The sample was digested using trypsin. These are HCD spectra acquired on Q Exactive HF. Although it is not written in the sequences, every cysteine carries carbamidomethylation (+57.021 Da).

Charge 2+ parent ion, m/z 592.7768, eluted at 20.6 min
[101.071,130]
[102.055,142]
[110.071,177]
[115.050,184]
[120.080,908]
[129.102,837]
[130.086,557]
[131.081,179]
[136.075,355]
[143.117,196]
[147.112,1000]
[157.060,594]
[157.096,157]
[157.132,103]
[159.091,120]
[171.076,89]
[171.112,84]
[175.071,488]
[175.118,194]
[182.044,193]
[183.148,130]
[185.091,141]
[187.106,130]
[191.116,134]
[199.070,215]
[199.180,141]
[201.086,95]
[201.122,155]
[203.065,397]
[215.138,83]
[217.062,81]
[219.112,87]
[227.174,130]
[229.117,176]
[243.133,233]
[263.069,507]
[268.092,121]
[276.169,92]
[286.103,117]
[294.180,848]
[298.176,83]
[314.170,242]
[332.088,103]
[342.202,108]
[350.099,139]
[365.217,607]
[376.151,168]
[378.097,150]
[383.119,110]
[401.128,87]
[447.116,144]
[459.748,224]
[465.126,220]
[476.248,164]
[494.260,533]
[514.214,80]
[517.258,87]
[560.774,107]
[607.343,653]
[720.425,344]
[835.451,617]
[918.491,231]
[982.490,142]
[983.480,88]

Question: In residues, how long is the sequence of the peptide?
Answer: The peptide is 10 residues long.

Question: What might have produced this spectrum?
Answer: SDM(+15.99)DLLEAFK (secure)

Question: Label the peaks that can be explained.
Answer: 102.055 is E immonium, 120.080 is F immonium, 129.102 is y1-H2O, 130.086 is y1-NH3, 147.112 is y1, 175.071 is a2, 191.116 is int AF-CO, 199.180 is int LL-CO, 201.086 is int EA, 201.122 is int DL-CO, 203.065 is b2, 215.138 is int LE-CO, 219.112 is int AF, 227.174 is int LL, 229.117 is int DL, 243.133 is int LE, 263.069 is int DM(+15.99), 276.169 is y2-H2O, 286.103 is b3-CH4SO, 294.180 is y2, 314.170 is int LEA, 332.088 is b3-H2O, 342.202 is int DLL, 350.099 is b3, 365.217 is y3, 376.151 is int M(+15.99)DL, 378.097 is int DM(+15.99)D, 401.128 is b4-CH4SO, 447.116 is b4-H2O, 465.126 is b4, 476.248 is y4-H2O, 494.260 is y4, 514.214 is b5-CH4SO, 560.774 is precursor-CH4SO^2+, 607.343 is y5, 720.425 is y6, 835.451 is y7, 918.491 is y8-CH4SO, 982.490 is y8